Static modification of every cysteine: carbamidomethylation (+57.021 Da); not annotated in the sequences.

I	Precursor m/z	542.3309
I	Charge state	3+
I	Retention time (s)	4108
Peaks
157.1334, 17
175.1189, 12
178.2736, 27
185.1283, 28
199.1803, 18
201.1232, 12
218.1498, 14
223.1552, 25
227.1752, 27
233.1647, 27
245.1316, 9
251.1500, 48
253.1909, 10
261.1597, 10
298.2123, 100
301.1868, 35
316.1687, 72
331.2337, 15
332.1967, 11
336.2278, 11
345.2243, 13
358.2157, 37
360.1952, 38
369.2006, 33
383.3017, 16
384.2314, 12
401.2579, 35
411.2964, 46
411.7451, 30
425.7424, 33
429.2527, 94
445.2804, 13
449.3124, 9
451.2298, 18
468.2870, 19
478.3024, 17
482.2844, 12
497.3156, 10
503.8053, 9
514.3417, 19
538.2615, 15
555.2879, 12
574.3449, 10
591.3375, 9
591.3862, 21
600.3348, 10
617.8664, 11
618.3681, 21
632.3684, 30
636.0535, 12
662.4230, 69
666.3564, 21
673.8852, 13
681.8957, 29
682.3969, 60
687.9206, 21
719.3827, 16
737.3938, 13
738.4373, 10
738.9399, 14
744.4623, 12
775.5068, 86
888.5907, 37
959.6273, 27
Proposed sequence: HLAESKAILALFLAK
Chance of being right: 99%
Elemental formula: C77H129N19O19; Precursor error: -0.2 ppm; Matched intensity: 48%; Bonds covered: 12 of 14; From protein: DNA replication licensing factor MCM2 (MCM2, P29469); Residues: 248-262; Observed mass: 1623.971 Da; Residues the ladder does not order: A3-E4, A14-K15
Peaks accounted for:
mz,ion
201.1232,y(2)-17
218.1498,y(2)
223.1552,a(2)
251.1500,b(2)
298.2123,internal-AIL
331.2337,y(3)
332.1967,internal-ALF
360.1952,b(7)-18^2
369.2006,b(7)^2
411.2964,internal-ILAL
425.7424,b(8)^2
445.2804,internal-LALF
451.2298,b(4)
478.3024,y(4)
482.2844,b(9)^2
538.2615,b(5)
574.3449,b(11)^2
591.3862,y(5)
662.4230,y(6)
666.3564,b(6)
687.9206,y(13)^2
719.3827,b(7)-18
737.3938,b(7)
744.4623,y(14)^2
775.5068,y(7)
888.5907,y(8)
959.6273,y(9)

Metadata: The sample was taken from Saccharomyces cerevisiae. Conditions of this sample: run type: fraction series; material: purified MCM2-7 double hexamer-Sld3/Sld7 protein complex; treatment: BS3 crosslinking; dose: 5 mM BS3; extract: tryptic peptides, size exclusion enriched crosslinked peptides; fraction: SEC fraction 9. The enzyme used for digestion was trypsin. Acquired on Orbitrap Fusion Lumos.